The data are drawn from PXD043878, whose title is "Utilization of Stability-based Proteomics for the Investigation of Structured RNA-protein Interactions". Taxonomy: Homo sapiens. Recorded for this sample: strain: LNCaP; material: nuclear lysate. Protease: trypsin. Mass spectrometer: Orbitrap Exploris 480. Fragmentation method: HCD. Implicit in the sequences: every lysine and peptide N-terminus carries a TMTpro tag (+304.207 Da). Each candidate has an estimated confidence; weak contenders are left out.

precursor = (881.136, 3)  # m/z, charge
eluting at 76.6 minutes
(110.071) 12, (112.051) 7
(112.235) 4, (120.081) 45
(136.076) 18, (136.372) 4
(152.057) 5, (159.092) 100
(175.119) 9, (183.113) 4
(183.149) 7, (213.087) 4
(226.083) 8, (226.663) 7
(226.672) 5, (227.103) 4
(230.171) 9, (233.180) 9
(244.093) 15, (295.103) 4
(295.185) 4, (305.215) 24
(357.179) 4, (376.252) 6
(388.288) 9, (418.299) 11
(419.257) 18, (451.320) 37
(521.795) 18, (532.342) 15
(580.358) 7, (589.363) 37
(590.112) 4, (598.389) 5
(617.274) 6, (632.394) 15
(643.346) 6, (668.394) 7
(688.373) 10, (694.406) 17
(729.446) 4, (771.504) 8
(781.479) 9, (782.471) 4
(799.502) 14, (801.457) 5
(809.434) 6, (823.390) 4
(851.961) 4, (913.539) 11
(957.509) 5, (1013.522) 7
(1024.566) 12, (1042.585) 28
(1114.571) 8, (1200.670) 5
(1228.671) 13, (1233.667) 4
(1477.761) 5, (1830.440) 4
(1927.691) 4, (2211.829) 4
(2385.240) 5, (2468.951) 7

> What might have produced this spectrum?
NLGPINEWWITGFDGGEK
How sure: 0.99

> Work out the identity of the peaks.
- y1, 451.320
- y2, 580.358
- y4, 694.406
- y5, 809.434
- y7, 1013.522
- y8, 1114.571
- b1, 419.257
- b2, 532.342
- b3, 589.363
- b5, 799.502
- b6, 913.539
- b7, 1042.585
- b8, 1228.671
- b5-NH3, 782.471
- b7-H2O, 1024.566
- a5, 771.504
- a8, 1200.670
- int. NE-H2O, 226.083
- int. NE, 244.093
- int. INE, 357.179
- Imm-F, 120.081
- Imm-W, 159.092
- intact tag, 305.215